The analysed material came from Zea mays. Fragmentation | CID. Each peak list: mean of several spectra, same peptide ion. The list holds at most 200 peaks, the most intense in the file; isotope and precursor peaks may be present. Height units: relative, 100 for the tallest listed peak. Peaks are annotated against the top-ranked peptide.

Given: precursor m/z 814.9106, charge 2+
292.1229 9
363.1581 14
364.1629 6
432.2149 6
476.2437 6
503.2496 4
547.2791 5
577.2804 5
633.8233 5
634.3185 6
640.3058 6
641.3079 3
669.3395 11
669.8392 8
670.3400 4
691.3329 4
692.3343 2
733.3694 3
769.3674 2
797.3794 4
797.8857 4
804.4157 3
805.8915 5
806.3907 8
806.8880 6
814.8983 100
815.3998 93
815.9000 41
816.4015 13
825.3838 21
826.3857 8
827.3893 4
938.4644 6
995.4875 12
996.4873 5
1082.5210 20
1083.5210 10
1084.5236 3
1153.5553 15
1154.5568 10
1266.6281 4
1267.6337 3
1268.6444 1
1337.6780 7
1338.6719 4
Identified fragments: 432.21 is y3 +EQR, 503.25 is y4 +A, 640.31 is y5 +H, 825.38 is y7 +GQ, 938.46 is y8 +I, 995.49 is y9 +G, 1082.52 is y10 +S, 1153.56 is y11 +A, 577.28 is y11(2+), 1266.63 is y12 +L, 633.82 is y12(2+), 1337.68 is y13 +A, 669.34 is y13(2+), 733.37 is y14(2+) +Q, 292.12 is b2 +YQ, 363.16 is b3 +A, 476.24 is b4 +L, 547.28 is b5 +A, 634.32 is b6 +S, 691.33 is b7 +G, 804.42 is b8 +I, 805.89 is p-18(2+), 806.39 is p-17(2+), 814.90 is p(2+), 364.16 is b3 iso1, 641.31 is y5 iso1, 669.84 is y13(2+) iso1, 670.34 is y13(2+) iso2, 692.33 is b7 iso1, 806.89 is p-17(2+) iso1, 815.40 is p(2+) iso1, 815.90 is p(2+) iso2, 816.40 is p(2+) iso3, 826.39 is y7 iso1, 827.39 is y7 iso2, 996.49 is y9 iso1, 1083.52 is y10 iso1, 1084.52 is y10 iso2, 1154.56 is y11 iso1, 1267.63 is y12 iso1, 1268.64 is y12 iso2, 1338.67 is y13 iso1
Proposed sequence: YQALASGIGQHAEQR - 99%
PTMs: none | Formula: C69H109N23O23 | Backbone bonds with an ion: 11 of 14 | Residues whose order the peaks leave open: G9-Q10, E13-R15